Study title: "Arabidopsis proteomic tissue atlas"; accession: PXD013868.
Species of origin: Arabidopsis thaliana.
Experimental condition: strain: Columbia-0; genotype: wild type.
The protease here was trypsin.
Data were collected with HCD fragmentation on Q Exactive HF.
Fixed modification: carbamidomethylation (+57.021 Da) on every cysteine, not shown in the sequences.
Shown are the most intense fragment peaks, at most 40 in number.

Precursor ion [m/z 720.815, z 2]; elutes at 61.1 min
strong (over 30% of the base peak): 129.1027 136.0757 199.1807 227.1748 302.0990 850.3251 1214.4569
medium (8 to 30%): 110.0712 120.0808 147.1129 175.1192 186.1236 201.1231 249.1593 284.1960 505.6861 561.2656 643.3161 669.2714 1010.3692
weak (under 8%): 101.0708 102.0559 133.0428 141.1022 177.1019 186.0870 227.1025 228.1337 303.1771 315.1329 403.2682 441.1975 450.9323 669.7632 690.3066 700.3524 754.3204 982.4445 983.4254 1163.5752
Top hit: LIGFCCEEEQR (almost certain)
Modifications: only the fixed ones
Chemical formula: C59H93N17O21S2
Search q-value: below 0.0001
Order taken from the database: none
Annotated peaks: 1214.4569 = y9; 199.1807 = a2; 850.3251 = y6; 227.1748 = b2; 1010.3692 = y7; 120.0808 = immonium F; 505.6861 = y7 2+; 175.1192 = y1; 284.1960 = b3; 561.2656 = y4; 690.3066 = y5; 133.0428 = immonium C(cam); 303.1771 = y2; 101.0708 = immonium Q; 102.0559 = immonium E